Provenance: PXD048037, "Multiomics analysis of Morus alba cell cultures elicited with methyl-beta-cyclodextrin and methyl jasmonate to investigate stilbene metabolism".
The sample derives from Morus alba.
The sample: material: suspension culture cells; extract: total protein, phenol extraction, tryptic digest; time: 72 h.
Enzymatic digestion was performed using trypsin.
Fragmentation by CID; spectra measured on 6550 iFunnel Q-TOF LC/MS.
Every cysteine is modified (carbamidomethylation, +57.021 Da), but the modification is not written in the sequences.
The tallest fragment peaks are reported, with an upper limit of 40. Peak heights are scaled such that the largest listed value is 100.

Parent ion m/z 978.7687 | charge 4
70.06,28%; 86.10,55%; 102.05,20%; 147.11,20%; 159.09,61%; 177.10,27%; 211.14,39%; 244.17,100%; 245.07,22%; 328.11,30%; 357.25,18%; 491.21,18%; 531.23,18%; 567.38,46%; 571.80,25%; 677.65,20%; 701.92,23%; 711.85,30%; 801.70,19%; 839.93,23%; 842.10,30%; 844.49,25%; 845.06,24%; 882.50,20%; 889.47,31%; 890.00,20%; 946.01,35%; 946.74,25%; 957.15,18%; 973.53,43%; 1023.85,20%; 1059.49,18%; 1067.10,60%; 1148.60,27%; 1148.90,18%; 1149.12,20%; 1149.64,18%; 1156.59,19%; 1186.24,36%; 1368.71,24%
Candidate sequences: {"(fo)-VPVLVHHNKPLAESQVILEYIDETWENYPILPK": "unlikely"}
Neutral mass: 3911.046 Da
Annotation: 244.17 -> y_2, 159.09 -> imm(W), 86.10 -> imm(L/I), 567.38 -> y_5, 973.53 -> y_8, 70.06 -> imm(P), 844.49 -> y_7, 571.80 -> y_9-NH3^2, 1368.71 -> b_24-NH3^2, 102.05 -> imm(E), 147.11 -> y_1, 357.25 -> y_3, 1149.64 -> b_10